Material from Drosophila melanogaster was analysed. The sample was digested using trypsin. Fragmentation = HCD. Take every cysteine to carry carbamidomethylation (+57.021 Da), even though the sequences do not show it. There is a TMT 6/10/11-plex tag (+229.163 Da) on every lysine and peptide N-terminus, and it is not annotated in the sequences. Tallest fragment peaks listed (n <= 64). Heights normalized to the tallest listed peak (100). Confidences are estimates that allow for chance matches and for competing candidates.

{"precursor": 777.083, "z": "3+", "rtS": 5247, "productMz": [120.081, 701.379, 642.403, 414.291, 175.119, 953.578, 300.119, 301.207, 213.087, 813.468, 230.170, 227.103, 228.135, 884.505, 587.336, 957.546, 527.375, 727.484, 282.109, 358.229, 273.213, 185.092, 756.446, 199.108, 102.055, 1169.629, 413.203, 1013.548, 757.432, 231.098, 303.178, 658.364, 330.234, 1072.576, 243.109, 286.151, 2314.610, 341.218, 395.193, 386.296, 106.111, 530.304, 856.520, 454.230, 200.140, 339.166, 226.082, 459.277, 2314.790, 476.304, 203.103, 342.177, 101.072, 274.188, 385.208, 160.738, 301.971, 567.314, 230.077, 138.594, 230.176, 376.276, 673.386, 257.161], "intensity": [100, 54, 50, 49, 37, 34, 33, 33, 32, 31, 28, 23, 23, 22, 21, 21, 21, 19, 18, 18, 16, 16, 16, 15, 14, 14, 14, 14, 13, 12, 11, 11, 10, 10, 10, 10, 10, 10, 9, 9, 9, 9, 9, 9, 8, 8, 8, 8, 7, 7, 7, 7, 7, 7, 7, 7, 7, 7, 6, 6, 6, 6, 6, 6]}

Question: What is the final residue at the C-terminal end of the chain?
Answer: That is arginine (R).

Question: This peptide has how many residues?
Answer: Residues: 19.

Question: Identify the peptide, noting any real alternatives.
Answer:
1) ALLDNGAEFPDSLVQNLQR	secure, 99%

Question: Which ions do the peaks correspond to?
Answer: imm F = 120.081, b4 = 642.403, b2 = 414.291, y1 = 175.119, int(PDS) = 300.119, b1 = 301.207, int(PD) = 213.087, b6 = 813.468, cleaved tag = 230.170, int(VQ) = 228.135, b7 = 884.505, y8 = 957.546, b3 = 527.375, int(PDS-H2O) = 282.109, a1 = 273.213, int(PD-CO) = 185.092, b5 = 756.446, imm E = 102.055, y10 = 1169.629, int(PDSL) = 413.203, b8 = 1013.548, y6 = 757.432, y2 = 303.178, y5 = 658.364, y9 = 1072.576, int(QN) = 243.109, y2-NH3 = 286.151, int(LVQ) = 341.218, a2 = 386.296, y4 = 530.304, int(VQ-CO) = 200.140, int(VQN) = 342.177, imm Q = 101.072, int(DN) = 230.077

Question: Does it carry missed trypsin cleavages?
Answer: None present.